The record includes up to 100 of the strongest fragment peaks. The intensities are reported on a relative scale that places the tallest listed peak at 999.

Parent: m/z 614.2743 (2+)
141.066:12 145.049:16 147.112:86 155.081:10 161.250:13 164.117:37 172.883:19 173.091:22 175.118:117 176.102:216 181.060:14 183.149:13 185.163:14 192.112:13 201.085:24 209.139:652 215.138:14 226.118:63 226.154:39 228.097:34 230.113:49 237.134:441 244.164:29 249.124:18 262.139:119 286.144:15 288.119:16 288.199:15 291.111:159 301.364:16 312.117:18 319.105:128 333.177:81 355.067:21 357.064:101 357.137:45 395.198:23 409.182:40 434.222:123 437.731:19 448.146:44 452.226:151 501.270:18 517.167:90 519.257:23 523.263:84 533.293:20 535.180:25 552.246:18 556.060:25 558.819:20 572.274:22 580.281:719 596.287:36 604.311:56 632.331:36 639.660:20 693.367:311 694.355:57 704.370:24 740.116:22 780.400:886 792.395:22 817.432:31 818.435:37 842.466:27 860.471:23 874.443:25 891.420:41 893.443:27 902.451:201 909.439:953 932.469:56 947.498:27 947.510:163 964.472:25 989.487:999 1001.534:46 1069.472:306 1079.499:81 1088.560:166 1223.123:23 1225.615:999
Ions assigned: [(175.118, "y1"), (395.198, "y3"), (452.226, "y4"), (523.263, "y5"), (262.139, "y5++"), (580.281, "y6"), (693.367, "y7"), (780.400, "y8"), (909.439, "y9"), (1069.472, "y10"), (319.105, "b2"), (448.146, "b3"), (535.180, "b4"), (891.420, "y9-H2O"), (517.167, "b4-H2O"), (291.111, "a2")]
Shortlist:
1) (+57.02)-TC(+57.02)ESLGAGGYR 85%
Elemental formula: C49H78N16O19S
Calculated monoisotopic mass: 1226.5350 Da
Mass error: -0.8 ppm
Intensity explained: 42%
Bonds covered: 9 of 10
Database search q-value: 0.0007
Protein match: Basement membrane-specific heparan sulfate proteoglycan core protein (HSPG2, P98160)
Residues: 1627-1637
Organism: Homo sapiens
Order not fixed by the main ion series: G9-Y10

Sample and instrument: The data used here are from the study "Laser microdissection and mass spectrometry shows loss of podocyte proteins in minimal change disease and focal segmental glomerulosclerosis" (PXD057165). Sample origin: Homo sapiens. Recorded for this sample: material: kidney glomeruli (laser-microdissected, FFPE biopsy); clinical group: control (time zero kidney transplant). Proteolysis was carried out with trypsin. Run on Q Exactive.